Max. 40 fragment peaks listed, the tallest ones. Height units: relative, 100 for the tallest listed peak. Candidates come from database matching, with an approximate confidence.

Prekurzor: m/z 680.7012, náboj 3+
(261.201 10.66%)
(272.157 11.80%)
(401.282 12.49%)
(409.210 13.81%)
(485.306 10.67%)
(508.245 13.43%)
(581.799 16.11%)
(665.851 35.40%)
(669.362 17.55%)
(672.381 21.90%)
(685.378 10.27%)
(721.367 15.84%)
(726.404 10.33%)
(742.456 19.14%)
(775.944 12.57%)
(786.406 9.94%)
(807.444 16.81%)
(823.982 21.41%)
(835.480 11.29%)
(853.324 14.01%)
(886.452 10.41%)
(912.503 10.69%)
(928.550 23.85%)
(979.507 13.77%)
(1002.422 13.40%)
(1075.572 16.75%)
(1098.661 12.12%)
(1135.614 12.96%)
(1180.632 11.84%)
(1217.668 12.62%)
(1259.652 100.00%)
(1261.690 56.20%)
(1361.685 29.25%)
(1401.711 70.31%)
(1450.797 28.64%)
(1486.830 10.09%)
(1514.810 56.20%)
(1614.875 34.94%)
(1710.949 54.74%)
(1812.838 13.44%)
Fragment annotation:
- 485.31: y4
- 742.46: y6
- 928.55: y7
- 1075.57: y8
- 581.80: y9++
- 1259.65: y10
- 665.85: y11++
- 1401.71: y12
- 1514.81: y13
- 807.44: y14++
- 1710.95: y15
- 912.50: y16++
- 409.21: b4-H2O
Assignment: ESLPVIAAPSM[+15.9949]WTRPQIK (99%)
Elemental formula: C92H150N24O26S; Precursor error: -2.7 ppm; Matched intensity: 50%; Source protein: Golgi resident protein GCP60 (ACBD3, Q9H3P7); Residues: 364-381

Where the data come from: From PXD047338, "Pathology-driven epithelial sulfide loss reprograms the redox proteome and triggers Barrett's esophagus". The sample derives from Homo sapiens. The proteins had been digested by trypsin. Instrument | timsTOF Pro 2.